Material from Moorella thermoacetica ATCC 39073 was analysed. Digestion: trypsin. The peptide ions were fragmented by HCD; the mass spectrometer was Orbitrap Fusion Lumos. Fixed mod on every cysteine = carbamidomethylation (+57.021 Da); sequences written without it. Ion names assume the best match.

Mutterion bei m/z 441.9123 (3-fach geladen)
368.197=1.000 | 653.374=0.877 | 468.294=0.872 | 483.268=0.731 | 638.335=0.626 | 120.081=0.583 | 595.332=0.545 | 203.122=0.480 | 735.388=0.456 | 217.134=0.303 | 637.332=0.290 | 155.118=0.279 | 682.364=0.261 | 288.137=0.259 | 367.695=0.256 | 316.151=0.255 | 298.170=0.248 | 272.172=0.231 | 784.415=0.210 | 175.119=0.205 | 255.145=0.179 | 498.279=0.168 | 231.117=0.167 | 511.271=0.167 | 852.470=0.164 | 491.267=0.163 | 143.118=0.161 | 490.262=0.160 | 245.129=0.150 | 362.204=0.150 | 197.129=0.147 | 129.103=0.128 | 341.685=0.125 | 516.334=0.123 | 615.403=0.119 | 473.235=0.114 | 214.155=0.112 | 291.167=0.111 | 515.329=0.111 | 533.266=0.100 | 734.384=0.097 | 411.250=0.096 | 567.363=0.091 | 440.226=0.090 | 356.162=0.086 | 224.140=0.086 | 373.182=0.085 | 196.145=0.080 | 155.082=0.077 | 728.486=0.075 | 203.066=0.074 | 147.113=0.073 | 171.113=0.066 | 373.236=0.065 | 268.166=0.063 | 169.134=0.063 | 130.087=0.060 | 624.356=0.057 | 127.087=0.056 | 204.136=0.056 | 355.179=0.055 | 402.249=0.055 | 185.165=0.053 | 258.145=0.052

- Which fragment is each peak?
  175.119 -> y1; 214.155 -> a2; 224.140 -> b2-H2O; 298.170 -> y5 2+; 341.685 -> y6 2+; 355.179 -> b3-H2O; 356.162 -> b3-NH3; 411.250 -> y3; 498.279 -> y4; 511.271 -> b5-H2O; 595.332 -> y5; 624.356 -> b6-H2O; 682.364 -> y6; 852.470 -> y8

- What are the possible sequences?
  QLMVGLSPSHVR
How sure: high
Probable co-eluting peptide: FPFQASGK/2 at m/z 441.23, with 147.113 -> y1; 204.136 -> y2; 245.129 -> b2; 291.167 -> y3; 362.204 -> y4; 490.262 -> y5; 637.332 -> y6; 734.384 -> y7